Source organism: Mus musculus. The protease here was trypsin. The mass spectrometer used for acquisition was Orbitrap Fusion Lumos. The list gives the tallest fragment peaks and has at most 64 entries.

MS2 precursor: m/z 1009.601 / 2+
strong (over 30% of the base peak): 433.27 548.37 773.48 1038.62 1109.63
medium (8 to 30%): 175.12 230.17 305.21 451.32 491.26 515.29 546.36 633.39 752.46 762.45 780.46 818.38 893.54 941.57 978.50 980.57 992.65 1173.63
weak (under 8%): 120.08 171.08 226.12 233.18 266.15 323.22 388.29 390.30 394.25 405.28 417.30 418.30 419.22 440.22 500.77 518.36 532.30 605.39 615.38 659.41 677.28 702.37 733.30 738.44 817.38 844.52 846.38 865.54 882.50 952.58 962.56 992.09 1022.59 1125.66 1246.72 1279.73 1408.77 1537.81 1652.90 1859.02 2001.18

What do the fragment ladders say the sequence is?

The precursor appears at m/z 1009.601 with charge 2+; its neutral mass is 2017.187 Da.

For the y series, read from the C-terminus and start from water plus a proton (19.018):
y1 451.32: +432.30 = K(+304.21)
y2 548.37: +97.05 = P
y4 773.48: +225.11 = a gap that could be P + Q
y5 844.52: +71.04 = A
y6 941.57: +97.05 = P
y7 1038.62: +97.05 = P
y8 1125.66: +87.04 = S
Gap from the last y ion to MH+: 892.53 = an unresolved gap

Reading from the N-terminal end, the b series starts at a proton (1.007):
b1 433.27: +432.26 = Q with the terminal +304.21
b2 546.36: +113.09 = L/I
b3 633.39: +87.03 = S
b4 780.46: +147.07 = F
b5 893.54: +113.08 = L/I
b6 980.57: +87.03 = S

What the steps support is [TMTpro]-QLSFLSPPA[225.11 Da]PK[TMTpro]; they leave the rest open. I and L are not distinguished.

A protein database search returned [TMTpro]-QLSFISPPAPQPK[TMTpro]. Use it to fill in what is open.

The gap of 225.11 is PQ, calculated 225.111.
The peptide's calculated mass is 2017.186 Da.

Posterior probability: 99%
Ions assigned: imm(F) = 120.08, PQ internal = 226.12, PPA internal = 266.15, intact tag = 305.21, a1+ = 405.28, b1+ = 433.27, y1+ = 451.32, PPAPQ internal = 491.26, a2+ = 518.36, b2+ = 546.36, y2+ = 548.37, a3+ = 605.39, b3-H2O+ = 615.38, b3+ = 633.39, y3-NH3+ = 659.41, a4+ = 752.46, b4-H2O+ = 762.45, y4+ = 773.48, b4+ = 780.46, y5+ = 844.52, a5+ = 865.54, b5+ = 893.54, y6+ = 941.57, a6+ = 952.58, b6-H2O+ = 962.56, b6+ = 980.57, y7+ = 1038.62, y8+ = 1125.66